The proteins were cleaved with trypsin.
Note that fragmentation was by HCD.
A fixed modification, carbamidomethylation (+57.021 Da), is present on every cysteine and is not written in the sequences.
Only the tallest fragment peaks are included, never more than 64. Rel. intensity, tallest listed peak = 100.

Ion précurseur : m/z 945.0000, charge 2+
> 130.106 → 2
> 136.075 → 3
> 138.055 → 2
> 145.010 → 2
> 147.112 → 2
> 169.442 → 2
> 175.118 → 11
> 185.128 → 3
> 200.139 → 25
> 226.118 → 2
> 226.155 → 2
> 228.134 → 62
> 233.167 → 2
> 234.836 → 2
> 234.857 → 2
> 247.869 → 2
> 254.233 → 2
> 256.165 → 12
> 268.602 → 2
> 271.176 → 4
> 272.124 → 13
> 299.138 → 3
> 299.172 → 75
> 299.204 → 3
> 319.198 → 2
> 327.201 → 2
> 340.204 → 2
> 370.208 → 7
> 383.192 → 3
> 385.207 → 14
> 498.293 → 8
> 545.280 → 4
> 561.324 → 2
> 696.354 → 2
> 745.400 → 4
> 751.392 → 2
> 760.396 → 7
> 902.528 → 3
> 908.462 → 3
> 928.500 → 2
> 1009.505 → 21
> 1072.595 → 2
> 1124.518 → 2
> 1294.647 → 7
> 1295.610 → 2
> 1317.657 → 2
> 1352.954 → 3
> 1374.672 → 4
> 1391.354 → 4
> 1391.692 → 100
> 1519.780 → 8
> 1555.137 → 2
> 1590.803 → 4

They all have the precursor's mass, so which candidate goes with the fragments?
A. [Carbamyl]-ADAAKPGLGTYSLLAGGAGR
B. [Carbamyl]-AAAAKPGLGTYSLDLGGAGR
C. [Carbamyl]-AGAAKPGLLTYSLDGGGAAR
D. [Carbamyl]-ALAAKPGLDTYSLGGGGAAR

D ([Carbamyl]-ALAAKPGLDTYSLGGGGAAR).

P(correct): 99%
Fragment assignments: y(15) 1391.692 | b(3) 299.172 | b(2) 228.134 | a(2) 200.139 | y(11) 1009.505 | LAA internal 256.165 | y(1) 175.118 | y(16) 1519.780 | y(16)^2+ 760.396 | b(4) 370.208 | y(14) 1294.647 | y(17) 1590.803 | y(15)-17 1374.672 | y(7) 545.280 | y(9) 745.400 | a(3) 271.176 | LA internal 185.128 | y(10) 908.462 | PGLD internal 383.192 | immonium Y 136.075 | y(15)^2+ 696.354 | y(12) 1124.518 | y(16)-18^2+ 751.392 | KP internal 226.155